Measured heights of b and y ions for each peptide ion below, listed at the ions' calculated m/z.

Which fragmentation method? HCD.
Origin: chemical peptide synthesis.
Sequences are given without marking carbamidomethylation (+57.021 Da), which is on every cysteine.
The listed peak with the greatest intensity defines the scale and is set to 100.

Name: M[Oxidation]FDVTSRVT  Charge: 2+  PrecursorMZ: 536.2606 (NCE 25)
<peaks>
120.066 [5] (y1)
219.134 [4] (y2)
295.111 [45] (b2)
375.235 [5] (y3)
410.138 [38] (b3)
427.197 [23] (b7^2)
462.267 [24] (y4)
462.743 [14] (y8^2)
476.731 [30] (b8^2)
509.206 [20] (b4)
563.315 [88] (y5)
610.254 [4] (b5)
662.383 [45] (y6)
777.410 [100] (y7)
853.387 [7] (b7)
924.479 [17] (y8)
952.456 [4] (b8)
</peaks>

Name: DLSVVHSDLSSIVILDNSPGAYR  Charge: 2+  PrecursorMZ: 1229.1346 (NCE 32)
<peaks>
175.119 [25] (y1)
229.118 [16] (b2)
316.150 [30] (b3)
415.219 [41] (b4)
514.287 [20] (b5)
563.294 [34] (y5)
650.326 [20] (y6)
651.346 [48] (b6)
738.378 [39] (b7)
764.369 [100] (y7)
853.405 [45] (b8)
879.396 [45] (y8)
966.489 [27] (b9)
972.495 [68] (y18^2)
992.480 [80] (y9)
1022.029 [14] (y19^2)
1053.521 [20] (b10)
1105.564 [57] (y10)
1140.553 [9] (b11)
1204.632 [73] (y11)
1253.637 [9] (b12)
1317.716 [20] (y12)
1352.706 [30] (b13)
1404.748 [34] (y13)
1465.790 [14] (b14)
1491.780 [52] (y14)
1578.874 [7] (b15)
1604.864 [32] (y15)
1719.891 [41] (y16)
1806.923 [66] (y17)
1943.982 [36] (y18)
</peaks>

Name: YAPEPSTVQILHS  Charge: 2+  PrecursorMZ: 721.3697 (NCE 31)
<peaks>
235.108 [12] (b2)
243.109 [18] (y2)
332.160 [3] (b3)
356.193 [7] (y3)
461.203 [3] (b4)
469.277 [7] (y4)
491.272 [75] (y9^2)
555.793 [1] (y10^2)
597.336 [12] (y5)
604.320 [24] (y11^2)
639.838 [4] (y12^2)
696.404 [7] (y6)
797.452 [9] (y7)
884.484 [11] (y8)
981.536 [100] (y9)
1110.579 [6] (y10)
1207.632 [14] (y11)
</peaks>

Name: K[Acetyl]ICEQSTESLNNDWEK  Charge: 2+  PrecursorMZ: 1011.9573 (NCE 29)
<peaks>
147.113 [15] (y1)
276.155 [22] (y2)
284.197 [100] (b2)
444.228 [71] (b3)
462.235 [41] (y3)
573.270 [40] (b4)
577.262 [25] (y4)
691.305 [29] (y5)
701.329 [22] (b5)
805.348 [72] (y6)
918.432 [45] (y7)
1005.464 [68] (y8)
1134.506 [40] (y9)
1235.554 [42] (y10)
1322.586 [85] (y11)
1579.687 [24] (y13)
1739.718 [42] (y14)
</peaks>

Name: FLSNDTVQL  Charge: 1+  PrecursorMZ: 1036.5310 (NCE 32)
<peaks>
260.160 [53] (y2)
261.160 [100] (b2)
348.192 [53] (b3)
359.229 [7] (y3)
462.235 [11] (b4)
577.262 [70] (b5)
678.309 [34] (b6)
777.378 [7] (b7)
</peaks>

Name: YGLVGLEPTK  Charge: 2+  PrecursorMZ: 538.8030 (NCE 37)
<peaks>
147.113 [11] (y1)
221.092 [47] (b2)
248.160 [12] (y2)
334.176 [20] (b3)
345.213 [100] (y3)
474.256 [7] (y4)
587.340 [3] (y5)
644.361 [32] (y6)
743.430 [17] (y7)
856.514 [3] (y8)
913.535 [8] (y9)
</peaks>

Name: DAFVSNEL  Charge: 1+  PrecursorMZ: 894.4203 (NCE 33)
<peaks>
187.071 [19] (b2)
261.145 [5] (y2)
334.140 [100] (b3)
375.187 [3] (y3)
433.208 [13] (b4)
462.219 [3] (y4)
520.240 [4] (b5)
763.326 [4] (b7)
</peaks>

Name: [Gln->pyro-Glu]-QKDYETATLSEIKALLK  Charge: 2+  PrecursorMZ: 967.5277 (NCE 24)
<peaks>
147.113 [18] (y1)
240.134 [14] (b2)
260.197 [55] (y2)
355.161 [19] (b3)
373.281 [32] (y3)
444.318 [42] (y4)
518.225 [32] (b4)
572.413 [42] (y5)
647.267 [69] (b5)
685.497 [23] (y6)
748.315 [41] (b6)
790.451 [59] (y14^2)
814.540 [24] (y7)
819.352 [81] (b7)
837.933 [29] (b15^2)
847.964 [24] (y15^2)
894.475 [50] (b16^2)
901.572 [100] (y8)
920.400 [29] (b8)
1014.656 [72] (y9)
1033.484 [26] (b9)
1115.703 [100] (y10)
1186.741 [80] (y11)
1249.558 [15] (b11)
1287.788 [94] (y12)
1362.642 [17] (b12)
1416.831 [25] (y13)
1674.859 [16] (b15)
</peaks>

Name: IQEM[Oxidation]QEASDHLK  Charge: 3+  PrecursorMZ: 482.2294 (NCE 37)
<peaks>
147.113 [31] (y1)
199.132 [2] (y3^2)
242.150 [50] (b2)
260.197 [33] (y2)
300.161 [7] (y5^2)
335.680 [8] (y6^2)
371.193 [44] (b3)
397.256 [65] (y3)
512.283 [22] (y4)
518.228 [20] (b4)
537.748 [2] (y9^2)
599.315 [82] (y5)
646.286 [10] (b5)
670.352 [100] (y6)
775.329 [1] (b6)
799.394 [35] (y7)
927.453 [10] (y8)
</peaks>

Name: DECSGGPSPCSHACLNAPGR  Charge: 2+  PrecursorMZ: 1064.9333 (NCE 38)
<peaks>
175.119 [25] (y1)
232.140 [6] (y2)
245.077 [23] (b2)
329.193 [100] (y3)
400.230 [45] (y4)
405.107 [7] (b3)
514.273 [39] (y5)
541.762 [4] (y10^2)
606.182 [8] (b6)
627.357 [26] (y6)
670.303 [80] (y12^2)
762.346 [17] (y14^2)
787.388 [61] (y7)
790.856 [15] (y15^2)
819.367 [12] (y16^2)
858.425 [89] (y8)
862.883 [8] (y17^2)
995.484 [52] (y9)
1082.516 [57] (y10)
1242.547 [22] (y11)
1271.442 [6] (b12)
1339.599 [88] (y12)
1426.631 [12] (y13)
1523.684 [18] (y14)
</peaks>

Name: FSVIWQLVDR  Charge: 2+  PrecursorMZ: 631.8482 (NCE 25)
<peaks>
175.119 [5] (y1)
235.108 [17] (b2)
290.146 [10] (y2)
334.176 [33] (b3)
389.214 [12] (y3)
408.722 [7] (y6^2)
447.260 [17] (b4)
465.264 [5] (y7^2)
502.298 [18] (y4)
514.798 [7] (y8^2)
558.314 [2] (y9^2)
630.357 [35] (y5)
633.340 [5] (b5)
761.398 [2] (b6)
816.436 [100] (y6)
874.482 [2] (b7)
929.520 [46] (y7)
1028.589 [14] (y8)
1115.621 [6] (y9)
</peaks>